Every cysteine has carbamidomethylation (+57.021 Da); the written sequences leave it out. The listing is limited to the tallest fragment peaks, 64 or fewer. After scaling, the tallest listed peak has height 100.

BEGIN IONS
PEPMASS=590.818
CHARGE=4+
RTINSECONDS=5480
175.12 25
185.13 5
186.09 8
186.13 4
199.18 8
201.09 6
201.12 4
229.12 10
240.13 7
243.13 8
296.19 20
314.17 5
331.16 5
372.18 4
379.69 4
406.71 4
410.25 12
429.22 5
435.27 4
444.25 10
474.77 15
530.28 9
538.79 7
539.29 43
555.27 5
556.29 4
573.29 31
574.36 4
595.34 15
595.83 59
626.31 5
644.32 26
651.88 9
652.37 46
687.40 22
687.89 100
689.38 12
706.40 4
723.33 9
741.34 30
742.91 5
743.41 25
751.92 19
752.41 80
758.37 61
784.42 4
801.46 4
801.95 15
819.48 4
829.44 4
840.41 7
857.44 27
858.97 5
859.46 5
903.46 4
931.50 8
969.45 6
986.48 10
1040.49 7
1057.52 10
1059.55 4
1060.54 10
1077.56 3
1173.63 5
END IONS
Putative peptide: KSDLEANVEALIQ(deam)EIDFLRR - 0.99
Mods: deamidation on Q13; Elemental formula: C103H170N28O35; Calculated mass: 2359.2383 Da; Backbone bonds with an ion: 15 of 19; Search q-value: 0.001; Observed mass: 2359.243 Da
Explained peaks: 175.12 [y1] | 296.19 [y4 2+] | 706.40 [y5] | 819.48 [y6] | 410.25 [y6 2+] | 474.77 [y7 2+] | 1077.56 [y8] | 539.29 [y8 2+] | 595.83 [y9 2+] | 652.37 [y10 2+] | 687.89 [y11 2+] | 752.41 [y12 2+] | 801.95 [y13 2+] | 858.97 [y14 2+] | 331.16 [b3] | 444.25 [b4] | 573.29 [b5] | 644.32 [b6] | 758.37 [b7] | 379.69 [b7 2+] | 857.44 [b8] | 429.22 [b8 2+] | 986.48 [b9] | 1057.52 [b10] | 689.38 [y5-NH3] | 931.50 [y7-NH3] | 1060.54 [y8-NH3] | 530.28 [y8-H2O 2+] | 1173.63 [y9-NH3] | 743.41 [y12-H2O 2+] | 555.27 [b5-H2O] | 626.31 [b6-H2O] | 741.34 [b7-NH3] | 840.41 [b8-NH3] | 969.45 [b9-NH3] | 1040.49 [b10-NH3] | 829.44 [a8] | 185.13 [internal AL] | 186.09 [internal AN] | 201.09 [internal EA] | 201.12 [internal DL-CO] | 229.12 [internal DL] | 243.13 [internal LE] | 314.17 [internal LEA] | 372.18 [internal IQ(deam)E]

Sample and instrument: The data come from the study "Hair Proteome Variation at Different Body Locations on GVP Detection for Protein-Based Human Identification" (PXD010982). Sampled organism(s): Homo sapiens. Sample conditions: material: hair. The sample was digested using trypsin. Run on Q Exactive, fragmented with HCD.